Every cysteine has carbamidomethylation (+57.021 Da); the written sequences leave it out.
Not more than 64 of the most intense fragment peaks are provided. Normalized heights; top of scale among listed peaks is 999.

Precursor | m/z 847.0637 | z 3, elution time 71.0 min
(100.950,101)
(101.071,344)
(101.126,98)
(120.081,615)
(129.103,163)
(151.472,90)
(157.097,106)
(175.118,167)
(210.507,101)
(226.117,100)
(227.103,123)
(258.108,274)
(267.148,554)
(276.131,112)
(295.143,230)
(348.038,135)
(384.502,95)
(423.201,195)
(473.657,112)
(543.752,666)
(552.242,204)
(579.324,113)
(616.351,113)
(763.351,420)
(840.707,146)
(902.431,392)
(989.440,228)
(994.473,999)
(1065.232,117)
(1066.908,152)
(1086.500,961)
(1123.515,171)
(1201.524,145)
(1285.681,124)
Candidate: FFQEPNSVFNKDPPEPESTSSR
Conf.: 90%
PTMs: none
Theoretical neutral mass: 2538.1663 Da
Precursor mass error: +1.2 ppm
Matched intensity: 67%
Bond coverage: 7 of 21
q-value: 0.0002
Protein match: DUF4378 domain-containing protein (MARPO_0151s0019, A0A2R6W507)
Residues: 358-379
Species: Marchantia polymorpha
Observed mass: 2538.169 Da
Order taken from the database: P5-K11, P14-S21
Fragment annotation: 175.118: y1+, 989.440: y9+, 1086.500: y10+, 543.752: y10++, 1201.524: y11+, 994.473: y18++, 295.143: b2+, 423.201: b3+, 552.242: b4+, 267.148: a2+, 227.103: internal EP, 258.108: internal QE, 276.131: internal FQ, 101.071: Imm-Q, 120.081: Imm-F

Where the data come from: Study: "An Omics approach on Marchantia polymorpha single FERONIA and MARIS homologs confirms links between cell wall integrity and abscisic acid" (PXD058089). Origin (species): Marchantia polymorpha. Sample details: run type: fraction series; material: thallus with rhizoids; pooled conditions: Tak-1, Tak-2, Mpfer-1, Mpmri-1; extract: strong cation exchange fractionation; fraction: SCX fraction 8. The sample was digested using trypsin. Fragmentation by HCD; spectra measured on Q Exactive Plus.